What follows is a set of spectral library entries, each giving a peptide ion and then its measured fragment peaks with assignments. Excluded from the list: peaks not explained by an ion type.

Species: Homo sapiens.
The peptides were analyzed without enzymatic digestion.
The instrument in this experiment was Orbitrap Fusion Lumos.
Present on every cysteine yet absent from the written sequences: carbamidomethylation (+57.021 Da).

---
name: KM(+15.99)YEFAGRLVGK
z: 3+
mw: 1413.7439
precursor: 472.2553
MZ: [101.107, 120.080, 129.102, 130.086, 136.075, 147.112, 212.139, 350.727, 500.239, 556.782, 568.242, 629.410, 700.447, 847.513, 976.556, 1139.616, 1222.650, 1268.644, 1286.658]
h: [2, 12, 100, 10, 7, 8, 6, 3, 3, 4, 6, 7, 14, 21, 8, 28, 50, 11, 35]
label: ["a1", "imm. F", "y1-H2O", "y1-NH3", "imm. Y", "y1", "b2-CH4SO", "y7(2+)", "b8(2+)", "b9(2+)", "b4", "y6", "y7", "y8", "y9", "y10", "y11-CH4SO", "b11", "y11"]
Conf.: secure

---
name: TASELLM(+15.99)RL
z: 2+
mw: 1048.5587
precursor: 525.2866
MZ: [132.102, 145.097, 173.092, 242.112, 260.123, 288.202, 312.156, 330.165, 331.206, 371.154, 371.239, 389.166, 430.238, 435.237, 484.241, 484.324, 548.321, 597.411, 661.406, 726.453, 790.449, 813.482, 877.479, 948.518]
h: [2, 39, 33, 5, 5, 5, 2, 3, 2, 8, 3, 6, 6, 13, 5, 9, 35, 5, 36, 5, 23, 39, 100, 8]
label: ["y1", "a2", "b2", "b3-H2O", "b3", "y2", "int(SEL-H2O)", "int(SEL)", "y5(2+)", "b4-H2O", "y3-CH4SO", "b4", "y7-H2O(2+)", "y3", "b5-H2O", "y4-CH4SO", "y4", "y5-CH4SO", "y5", "y6-CH4SO", "y6", "y7-CH4SO", "y7", "y8"]
Conf.: secure

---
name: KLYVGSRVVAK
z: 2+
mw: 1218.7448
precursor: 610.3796
MZ: [129.102, 242.185, 716.441, 815.509, 978.572, 1002.609, 1073.642, 1091.657, 1219.749]
h: [4, 1, 4, 4, 13, 3, 4, 12, 100]
label: ["y1-H2O", "b2", "y7", "y8", "y9", "b9", "b10", "y10", "precursor"]
Conf.: secure